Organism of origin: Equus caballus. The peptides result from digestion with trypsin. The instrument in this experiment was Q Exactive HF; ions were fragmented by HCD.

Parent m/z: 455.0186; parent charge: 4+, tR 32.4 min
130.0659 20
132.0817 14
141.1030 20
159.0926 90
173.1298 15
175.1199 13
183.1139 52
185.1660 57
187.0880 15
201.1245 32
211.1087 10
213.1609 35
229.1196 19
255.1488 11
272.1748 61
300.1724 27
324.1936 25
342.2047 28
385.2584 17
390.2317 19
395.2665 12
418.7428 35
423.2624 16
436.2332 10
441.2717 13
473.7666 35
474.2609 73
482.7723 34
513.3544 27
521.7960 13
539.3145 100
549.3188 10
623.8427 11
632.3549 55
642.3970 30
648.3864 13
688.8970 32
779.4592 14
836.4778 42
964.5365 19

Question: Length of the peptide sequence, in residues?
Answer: 15 residues.

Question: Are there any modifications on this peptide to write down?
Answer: Negative.

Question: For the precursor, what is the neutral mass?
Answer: Neutral mass = 4 × (m/z − 1.00728) = 1816.045 Da.

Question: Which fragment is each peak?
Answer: imm. W (159.09), y1 (175.12), internal-VL-CO (185.17), a2 (201.12), b2-H2O (211.11), internal-VL (213.16), b2 (229.12), y2-NH3 (255.15), y2 (272.17), internal-LW (300.17), b3-H2O (324.19), b3 (342.20), y3 (385.26), y6^2 (390.23), y7^2 (418.74), b4-H2O (423.26), internal-LQGH (436.23), b4 (441.27), y8-H2O^2 (473.77), y8-NH3^2 (474.26), y8^2 (482.77), y4 (513.35), y9^2 (539.31), y10-NH3^2 (623.84), y10^2 (632.35), y5 (642.40), y11^2 (688.90), y6 (779.46), y7 (836.48), y8 (964.54)

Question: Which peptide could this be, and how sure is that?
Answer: EVLVLWLQGHEKLPR
Estimated confidence: high